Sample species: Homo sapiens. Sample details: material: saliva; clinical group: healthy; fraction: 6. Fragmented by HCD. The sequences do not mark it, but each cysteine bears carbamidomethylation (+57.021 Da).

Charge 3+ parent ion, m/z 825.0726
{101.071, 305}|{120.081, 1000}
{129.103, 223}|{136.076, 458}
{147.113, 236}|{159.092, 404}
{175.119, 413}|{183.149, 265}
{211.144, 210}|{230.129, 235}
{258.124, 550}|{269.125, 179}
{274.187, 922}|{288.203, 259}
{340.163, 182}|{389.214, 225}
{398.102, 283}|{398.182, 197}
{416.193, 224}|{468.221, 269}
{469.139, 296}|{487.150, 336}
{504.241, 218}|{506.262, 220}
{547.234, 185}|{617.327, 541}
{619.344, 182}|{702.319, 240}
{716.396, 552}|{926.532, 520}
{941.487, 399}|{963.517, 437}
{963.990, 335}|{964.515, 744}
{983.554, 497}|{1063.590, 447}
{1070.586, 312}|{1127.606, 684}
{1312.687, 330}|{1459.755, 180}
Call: WAMSAPGNAQFGQGSGPIVLDDVR - high
Modifications: none | Elemental formula: C108H165N31O34S | Monoisotopic mass: 2472.1856 Da | Precursor mass error: +4.2 ppm | Matched intensity: 65% | Species: Homo sapiens | Order not shown by the fragments: W1-A2, M3-A5, P6-Q10, G12-Q13, P17-I18
Peak assignments: 175.12 (y1); 274.19 (y2); 389.21 (y3); 504.24 (y4); 617.33 (y5); 716.40 (y6); 926.53 (y8); 983.55 (y9); 1070.59 (y10); 1127.61 (y11); 1312.69 (y13); 1459.76 (y14); 963.99 (y19²⁺); 258.12 (b2); 547.23 (b5); 230.13 (a2); 183.15 (int. PI-CO); 211.14 (int. PI); 269.13 (int. PGN); 340.16 (int. APGN); 468.22 (int. PGNAQ); 101.07 (imm Q); 120.08 (imm F); 159.09 (imm W)